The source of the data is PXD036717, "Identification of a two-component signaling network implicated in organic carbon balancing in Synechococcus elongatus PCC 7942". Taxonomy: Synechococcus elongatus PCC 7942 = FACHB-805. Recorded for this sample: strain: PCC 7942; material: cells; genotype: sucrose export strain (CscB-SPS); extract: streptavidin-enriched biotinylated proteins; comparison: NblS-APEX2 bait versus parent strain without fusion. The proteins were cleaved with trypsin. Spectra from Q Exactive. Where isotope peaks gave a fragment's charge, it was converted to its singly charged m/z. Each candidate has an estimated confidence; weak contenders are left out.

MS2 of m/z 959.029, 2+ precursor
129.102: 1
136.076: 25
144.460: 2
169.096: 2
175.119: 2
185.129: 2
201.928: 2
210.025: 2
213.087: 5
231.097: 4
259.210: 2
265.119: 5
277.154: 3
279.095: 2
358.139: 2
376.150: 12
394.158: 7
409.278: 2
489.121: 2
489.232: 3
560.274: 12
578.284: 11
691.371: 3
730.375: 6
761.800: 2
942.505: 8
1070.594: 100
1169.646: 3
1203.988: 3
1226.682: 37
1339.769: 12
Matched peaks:
1070.594  y11
1169.646  y12
1226.682  y13
1339.769  y14
231.097  b2
394.158  b3
578.284  b5
691.371  b6
129.102  y1-H2O
213.087  b2-H2O
376.150  b3-H2O
489.232  b4-H2O
560.274  b5-H2O
730.375  b7-H2O
185.129  internal-LA
265.119  internal-TY
277.154  internal-YL
136.076  imm Y
Rank 1: ETYLALGVPGASVAEGVRK [very likely]
Modified residues: none
Formula: C85H141N23O27
Calculated mass: 1916.0367 Da
Matched intensity: 88%
Bonds covered: 6 of 18
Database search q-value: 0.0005
Observed mass: 1916.043 Da